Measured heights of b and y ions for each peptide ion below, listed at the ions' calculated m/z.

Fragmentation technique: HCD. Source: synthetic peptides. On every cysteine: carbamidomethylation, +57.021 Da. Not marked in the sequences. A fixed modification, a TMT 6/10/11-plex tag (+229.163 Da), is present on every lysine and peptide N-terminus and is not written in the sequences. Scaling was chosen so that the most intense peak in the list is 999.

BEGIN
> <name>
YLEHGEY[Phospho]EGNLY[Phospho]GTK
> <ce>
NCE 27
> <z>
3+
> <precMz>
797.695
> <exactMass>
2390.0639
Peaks
(376.276) 180 y1, (386.713) 40 b4++, (393.234) 30 b1, (415.224) 50 b5++, (445.733) 140 y5++
(477.323) 100 y2, (479.745) 220 b6++, (502.754) 40 y6++, (506.318) 30 b2, (531.265) 20 y7++
(534.345) 579 y3, (595.786) 20 y8++, (601.260) 300 b7++, (635.360) 110 b3, (665.781) 509 b8++
(694.292) 290 b9++, (717.301) 20 y9++, (751.314) 999 b10++, (772.419) 200 b4, (777.375) 659 y4
(807.856) 589 b11++, (810.333) 80 y11++, (829.441) 40 b5, (878.863) 40 y12++, (890.459) 220 y5
(929.370) 270 b12++, (957.881) 30 b13++, (958.483) 40 b6, (1004.502) 70 y6, (1061.523) 170 y7
(1190.566) 30 y8, (1201.513) 30 b7, (1330.555) 30 b8, (1387.577) 30 b9, (1433.595) 20 y9
(1501.620) 20 b10
END

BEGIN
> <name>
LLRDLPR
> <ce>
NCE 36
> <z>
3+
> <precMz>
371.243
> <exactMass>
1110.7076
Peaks
(136.589) 30 y2++, (175.119) 460 y1, (272.172) 430 y2, (306.723) 130 b3++, (328.696) 30 y5++
(343.254) 509 b1, (364.237) 999 b4++, (385.256) 450 y3, (420.779) 140 b5++, (456.338) 200 b2
(500.283) 230 y4, (727.466) 30 b4
END

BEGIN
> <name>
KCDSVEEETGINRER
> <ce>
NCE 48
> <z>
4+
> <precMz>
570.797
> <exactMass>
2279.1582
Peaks
(175.119) 619 y1, (287.656) 20 y4++, (294.218) 60 b1++, (304.162) 150 y2, (372.709) 40 y6++
(374.233) 50 b2++, (423.233) 240 y7++, (431.746) 999 b3++, (460.263) 40 y3, (475.263) 599 b4++
(487.754) 70 y8++, (524.797) 320 b5++, (552.276) 100 y9++, (574.306) 40 y4, (587.428) 30 b1
(589.318) 529 b6++, (616.797) 40 y10++, (653.839) 240 b7++, (666.331) 30 y11++, (709.847) 100 y12++
(718.361) 80 b8++, (744.411) 40 y6, (767.361) 30 y13++, (845.459) 30 y7, (862.486) 70 b3
(949.518) 40 b4, (1232.587) 30 y10
END

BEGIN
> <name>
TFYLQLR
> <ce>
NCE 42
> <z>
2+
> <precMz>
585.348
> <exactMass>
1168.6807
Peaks
(175.119) 959 y1, (288.203) 120 y2, (331.218) 340 b1, (416.262) 80 y3, (478.286) 669 b2
(529.346) 100 y4, (641.350) 999 b3, (692.409) 110 y5, (754.434) 370 b4, (839.477) 180 y6
(882.492) 180 b5
END

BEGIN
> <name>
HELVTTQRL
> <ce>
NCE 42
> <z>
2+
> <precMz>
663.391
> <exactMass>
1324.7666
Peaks
(288.203) 120 y2, (354.716) 190 b4++, (367.229) 689 b1, (416.262) 150 y3, (496.272) 999 b2
(597.843) 110 b8++, (609.356) 939 b3, (618.357) 160 y5, (708.424) 500 b4, (717.425) 350 y6
(809.472) 210 b5, (830.509) 380 y7, (959.552) 390 y8
END

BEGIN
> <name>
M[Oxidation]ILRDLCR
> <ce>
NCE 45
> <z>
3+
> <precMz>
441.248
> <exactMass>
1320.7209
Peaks
(175.119) 999 y1, (335.150) 380 y2, (360.185) 56 y5++, (377.206) 281 b1, (416.727) 127 y6++
(437.755) 28 b5++, (448.234) 900 y3, (473.269) 155 y7++, (490.290) 56 b2, (563.261) 661 y4
(945.530) 42 y7
END

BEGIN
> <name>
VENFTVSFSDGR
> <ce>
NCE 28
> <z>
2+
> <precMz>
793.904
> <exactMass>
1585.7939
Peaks
(175.119) 50 y1, (232.140) 999 y2, (329.239) 200 b1, (347.167) 20 y3, (434.199) 20 y4
(458.281) 150 b2, (572.324) 60 b3, (581.268) 20 y5, (668.300) 50 y6, (719.393) 60 b4
(767.368) 30 y7, (820.440) 80 b5, (868.416) 50 y8, (919.509) 90 b6, (1006.541) 40 b7
(1015.484) 30 y9, (1129.527) 70 y10, (1153.609) 30 b8, (1240.641) 20 b9, (1258.570) 110 y11
(1355.668) 260 b10, (1412.690) 20 b11
END